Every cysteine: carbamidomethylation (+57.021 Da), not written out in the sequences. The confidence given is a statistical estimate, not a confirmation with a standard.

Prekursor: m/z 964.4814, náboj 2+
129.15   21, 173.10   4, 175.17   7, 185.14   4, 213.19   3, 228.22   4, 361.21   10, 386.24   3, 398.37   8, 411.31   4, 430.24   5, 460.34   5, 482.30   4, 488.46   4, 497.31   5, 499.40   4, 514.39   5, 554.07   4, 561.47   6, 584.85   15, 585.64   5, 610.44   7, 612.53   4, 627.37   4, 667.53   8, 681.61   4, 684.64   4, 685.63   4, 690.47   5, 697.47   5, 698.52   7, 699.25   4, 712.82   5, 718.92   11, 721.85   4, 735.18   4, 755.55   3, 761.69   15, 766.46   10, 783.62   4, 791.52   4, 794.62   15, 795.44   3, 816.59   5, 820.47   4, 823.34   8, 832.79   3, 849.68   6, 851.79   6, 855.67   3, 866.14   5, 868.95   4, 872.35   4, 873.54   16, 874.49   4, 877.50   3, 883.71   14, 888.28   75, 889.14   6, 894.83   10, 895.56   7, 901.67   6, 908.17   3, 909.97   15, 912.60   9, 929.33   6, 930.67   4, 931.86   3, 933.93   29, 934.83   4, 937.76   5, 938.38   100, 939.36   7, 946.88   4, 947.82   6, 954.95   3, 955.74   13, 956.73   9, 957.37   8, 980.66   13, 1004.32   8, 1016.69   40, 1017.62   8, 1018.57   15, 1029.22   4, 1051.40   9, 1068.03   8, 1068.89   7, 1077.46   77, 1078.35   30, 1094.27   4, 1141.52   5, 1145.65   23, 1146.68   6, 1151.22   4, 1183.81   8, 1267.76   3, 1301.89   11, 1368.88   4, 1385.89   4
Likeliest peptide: VLDGNQGVEPQTETVWR (very strong, 99%)
Chemical formula: C83H130N24O29
Error: +2.4 ppm
Share of listed intensity explained: 21%
Taxon: Methylorubrum extorquens
Marked peaks: 175.17: y1+, 361.21: y2+, 460.34: y3+, 482.30: b5-NH3+, 499.40: b5+, 561.47: y4+, 610.44: b6-NH3+, 627.37: b6+, 667.53: b7-NH3+, 690.47: y5+, 755.55: a8+, 766.46: b8-NH3+, 783.62: b8+, 791.52: y6+, 895.56: b9-NH3+, 901.67: y7-H2O+, 912.60: b9+, 955.74: precursor-H2O++, 1016.69: y8+, 1017.62: y8+ 13C, 1145.65: y9+, 1146.68: y9+ 13C, 1301.89: y11+

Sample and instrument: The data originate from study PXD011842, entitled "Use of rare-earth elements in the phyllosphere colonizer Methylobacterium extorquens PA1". Taxonomy: Methylorubrum extorquens PA1. Recorded for this sample: strain: PA1; material: bacterial cells. Digestion: trypsin. Peptides were fragmented with HCD and the spectra were recorded on Orbitrap Fusion. Fragments were measured at unit resolution, so match them within 0.5 m/z.